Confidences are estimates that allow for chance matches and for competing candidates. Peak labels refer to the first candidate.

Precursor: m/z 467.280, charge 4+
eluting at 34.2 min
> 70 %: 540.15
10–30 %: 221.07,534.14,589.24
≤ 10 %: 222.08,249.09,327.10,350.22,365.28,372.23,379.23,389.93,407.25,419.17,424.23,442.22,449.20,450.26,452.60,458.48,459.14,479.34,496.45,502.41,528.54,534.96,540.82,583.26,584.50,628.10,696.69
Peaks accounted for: [(628.10, "y11++"), (502.41, "y13+++ +LH"), (540.15, "y14+++ +L"), (589.24, "y15+++ +F"), (249.09, "b2 +TF"), (534.14, "y14-H2O+++"), (221.07, "a2")]
Interpretation: TFLLHSPLVDKVEVIR
Confidence: confident
Mods: none; Calculated monoisotopic mass: 1865.0775 Da; Share of listed intensity explained: 73%; Protein: Large ribosomal subunit protein bL19 (rplS, Q4AA54); Residues: 73-88; Observed mass: 1865.091 Da; Order taken from the database: L4-H5, S6-R16

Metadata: Species in the dataset: Mesomycoplasma hyopneumoniae J and Mesomycoplasma hyopneumoniae 7448. Digestion: trypsin. Spectra from LTQ Orbitrap Elite, fragmentation method CID. Expect fragment mass errors of up to 0.5 m/z.